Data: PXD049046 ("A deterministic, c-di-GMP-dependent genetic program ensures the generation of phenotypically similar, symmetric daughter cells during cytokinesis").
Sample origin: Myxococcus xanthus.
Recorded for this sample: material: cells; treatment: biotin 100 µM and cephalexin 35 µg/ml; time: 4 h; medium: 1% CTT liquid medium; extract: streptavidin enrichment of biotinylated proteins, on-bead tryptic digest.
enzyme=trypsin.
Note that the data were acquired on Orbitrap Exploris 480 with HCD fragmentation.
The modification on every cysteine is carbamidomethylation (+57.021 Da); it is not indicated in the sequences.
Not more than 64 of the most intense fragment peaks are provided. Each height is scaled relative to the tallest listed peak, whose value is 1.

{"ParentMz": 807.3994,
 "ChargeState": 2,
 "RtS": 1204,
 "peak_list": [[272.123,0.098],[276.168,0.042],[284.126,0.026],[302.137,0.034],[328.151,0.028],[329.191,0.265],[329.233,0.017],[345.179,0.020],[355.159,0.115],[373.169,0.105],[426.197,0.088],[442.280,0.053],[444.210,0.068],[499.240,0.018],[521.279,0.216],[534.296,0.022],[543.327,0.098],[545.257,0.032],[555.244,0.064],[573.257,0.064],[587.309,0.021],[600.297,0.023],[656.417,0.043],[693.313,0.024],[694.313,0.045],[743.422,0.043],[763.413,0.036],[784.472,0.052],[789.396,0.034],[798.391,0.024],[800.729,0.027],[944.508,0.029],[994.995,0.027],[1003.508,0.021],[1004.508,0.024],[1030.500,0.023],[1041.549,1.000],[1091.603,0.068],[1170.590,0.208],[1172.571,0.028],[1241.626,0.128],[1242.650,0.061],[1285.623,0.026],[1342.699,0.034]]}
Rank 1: AEATAEPCGAITLPGR, 99%
Modified residues: only the fixed ones
Formula: C67H112N20O24S
Bond coverage: 10 of 15
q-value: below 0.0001
From protein: Serine/threonine-protein kinase pkn2 (pkn2, P54736)
Location: 532-547
Identified fragments:
y10	1041.549
y3	329.191
y10++	521.279
y11	1170.590
y12	1241.626
b4-H2O	355.159
b4	373.169
b3	272.123
y5	543.327
b5-H2O	426.197
b5	444.210
b6-H2O	555.244
b6	573.257
y4	442.280
y8	784.472
y6	656.417
y13	1342.699
EAT internal	302.137
a6	545.257
y9	944.508
EAT-H2O internal	284.126
b13	1285.623
prec-H2O++	798.391
a4	345.179